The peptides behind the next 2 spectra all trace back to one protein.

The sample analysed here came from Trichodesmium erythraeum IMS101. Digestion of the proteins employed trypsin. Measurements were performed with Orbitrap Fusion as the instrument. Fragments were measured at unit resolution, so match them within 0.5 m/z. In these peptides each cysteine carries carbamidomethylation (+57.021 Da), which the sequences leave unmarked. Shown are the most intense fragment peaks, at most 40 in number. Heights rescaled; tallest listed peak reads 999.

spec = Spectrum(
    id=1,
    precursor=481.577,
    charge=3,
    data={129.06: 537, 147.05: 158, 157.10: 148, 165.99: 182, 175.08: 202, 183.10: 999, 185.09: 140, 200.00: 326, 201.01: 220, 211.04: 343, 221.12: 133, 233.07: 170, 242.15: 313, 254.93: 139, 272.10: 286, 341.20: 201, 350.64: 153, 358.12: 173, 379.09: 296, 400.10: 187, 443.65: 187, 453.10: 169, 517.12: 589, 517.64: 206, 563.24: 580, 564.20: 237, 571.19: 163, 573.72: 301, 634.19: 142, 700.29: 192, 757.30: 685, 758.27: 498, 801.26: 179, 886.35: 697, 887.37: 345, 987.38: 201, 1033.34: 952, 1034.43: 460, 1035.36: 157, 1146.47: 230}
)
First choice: AQPLFEGHYQPR, 99%
Matched peaks:
175.08  y(1)
272.10  y(2)
400.10  y(3)
563.24  y(4)
700.29  y(5)
350.64  y(5)^2
757.30  y(6)
379.09  y(6)^2
886.35  y(7)
443.65  y(7)^2
1033.34  y(8)
517.12  y(8)^2
1146.47  y(9)
573.72  y(9)^2
200.00  b(2)
157.10  y(1)-H2O
564.20  y(4) iso1
887.37  y(7) iso1
1034.43  y(8) iso1

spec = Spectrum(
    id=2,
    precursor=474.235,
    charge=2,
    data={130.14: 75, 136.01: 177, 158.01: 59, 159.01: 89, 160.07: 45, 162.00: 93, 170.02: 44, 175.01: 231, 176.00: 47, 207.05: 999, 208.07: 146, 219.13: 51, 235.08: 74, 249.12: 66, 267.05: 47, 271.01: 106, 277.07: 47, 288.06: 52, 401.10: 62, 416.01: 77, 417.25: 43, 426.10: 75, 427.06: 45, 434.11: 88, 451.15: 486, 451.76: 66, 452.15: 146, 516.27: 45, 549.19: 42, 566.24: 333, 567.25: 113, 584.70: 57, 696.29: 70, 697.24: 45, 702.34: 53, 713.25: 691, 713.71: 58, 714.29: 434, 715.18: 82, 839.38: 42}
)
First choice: SFFDYLR, 99%
Matched peaks:
175.01  y(1)
288.06  y(2)
451.15  y(3)
566.24  y(4)
713.25  y(5)
235.08  b(2)
158.01  y(1)-NH3
271.01  y(2)-NH3
434.11  y(3)-NH3
549.19  y(4)-NH3
696.29  y(5)-NH3
207.05  a(2)
136.01  immonium Y
567.25  y(4) iso1

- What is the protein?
  Tetratricopeptide TPR_2 (Tery_3239, Q10ZH0).

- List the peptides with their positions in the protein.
  AQPLFEGHYQPR (438-449), SFFDYLR (926-932).

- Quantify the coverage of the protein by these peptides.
  19 of 955 residues covered (2%).